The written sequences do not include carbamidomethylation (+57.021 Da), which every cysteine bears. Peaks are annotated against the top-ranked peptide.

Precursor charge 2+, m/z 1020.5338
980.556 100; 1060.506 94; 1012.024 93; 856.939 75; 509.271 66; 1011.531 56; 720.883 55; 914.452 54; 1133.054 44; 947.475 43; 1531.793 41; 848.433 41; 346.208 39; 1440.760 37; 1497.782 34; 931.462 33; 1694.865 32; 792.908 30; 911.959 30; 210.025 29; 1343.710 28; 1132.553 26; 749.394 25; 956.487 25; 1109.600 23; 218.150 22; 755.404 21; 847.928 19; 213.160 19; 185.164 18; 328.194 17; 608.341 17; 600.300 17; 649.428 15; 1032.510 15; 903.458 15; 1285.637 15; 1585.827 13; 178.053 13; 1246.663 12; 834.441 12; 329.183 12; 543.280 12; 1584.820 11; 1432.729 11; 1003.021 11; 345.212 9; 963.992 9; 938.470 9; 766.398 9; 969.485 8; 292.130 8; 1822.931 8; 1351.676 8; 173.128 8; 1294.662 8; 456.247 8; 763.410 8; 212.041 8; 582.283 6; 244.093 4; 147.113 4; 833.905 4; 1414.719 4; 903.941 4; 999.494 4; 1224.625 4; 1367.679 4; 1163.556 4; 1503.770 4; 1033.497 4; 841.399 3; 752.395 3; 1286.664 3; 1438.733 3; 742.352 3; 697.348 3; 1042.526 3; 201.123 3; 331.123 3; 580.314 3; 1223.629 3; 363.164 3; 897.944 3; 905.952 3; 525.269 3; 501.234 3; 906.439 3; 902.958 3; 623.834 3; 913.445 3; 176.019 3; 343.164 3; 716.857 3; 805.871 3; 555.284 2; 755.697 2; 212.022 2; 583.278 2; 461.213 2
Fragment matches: 147.113 = y1 | 218.150 = y2 | 346.208 = y3 | 509.271 = y4 | 608.341 = y5 | 755.404 = y6 | 980.556 = y8 | 1109.600 = y9 | 1246.663 = y10 | 623.834 = y10 2+ | 1343.710 = y11 | 1440.760 = y12 | 720.883 = y12 2+ | 1497.782 = y13 | 749.394 = y13 2+ | 1584.820 = y14 | 792.908 = y14 2+ | 856.939 = y15 2+ | 914.452 = y16 2+ | 963.992 = y17 2+ | 213.160 = b2 | 456.247 = b4 | 543.280 = b5 | 600.300 = b6 | 697.348 = b7 | 931.462 = b9 | 1060.506 = b10 | 1285.637 = b12 | 1432.729 = b13 | 716.857 = b13 2+ | 1531.793 = b14 | 766.398 = b14 2+ | 1694.865 = b15 | 847.928 = b15 2+ | 1822.931 = b16 | 911.959 = b16 2+ | 947.475 = b17 2+ | 201.123 = y2-NH3 | 329.183 = y3-NH3 | 848.433 = y15-NH3 2+ | 905.952 = y16-NH3 2+ | 525.269 = b5-H2O | 582.283 = b6-H2O | 583.278 = b6-NH3 | 913.445 = b9-H2O | 1414.719 = b13-H2O | 902.958 = b16-H2O 2+ | 903.458 = b16-NH3 2+ | 938.470 = b17-H2O 2+ | 185.164 = a2 | 1032.510 = a10 | 1011.531 = prec-H2O 2+ | 1012.024 = prec-NH3 2+ | 244.093 = DQ internal | 292.130 = YQ internal | 331.123 = DQS internal | 343.164 = VDQ internal | 363.164 = YQA internal | 461.213 = PPHE internal | 763.410 = PKFVYQ internal | 1585.827 = y14 isotope
Interpretation: LVDQSGPPHEPKFVYQAK (confident, 99%)
Elemental formula: C94H142N24O27 | Error: +2.7 ppm | Intensity explained: 81% | Cleavages seen: 16 of 17 | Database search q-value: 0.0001 | Organism: Homo sapiens | Order taken from the database: P11-K12

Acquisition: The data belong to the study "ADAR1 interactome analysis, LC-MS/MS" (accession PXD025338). The sample was obtained from Homo sapiens. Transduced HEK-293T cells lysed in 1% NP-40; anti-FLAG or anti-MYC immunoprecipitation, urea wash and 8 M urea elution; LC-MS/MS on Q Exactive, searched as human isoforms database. Protease used: trypsin. Spectra from Q Exactive, fragmentation method HCD.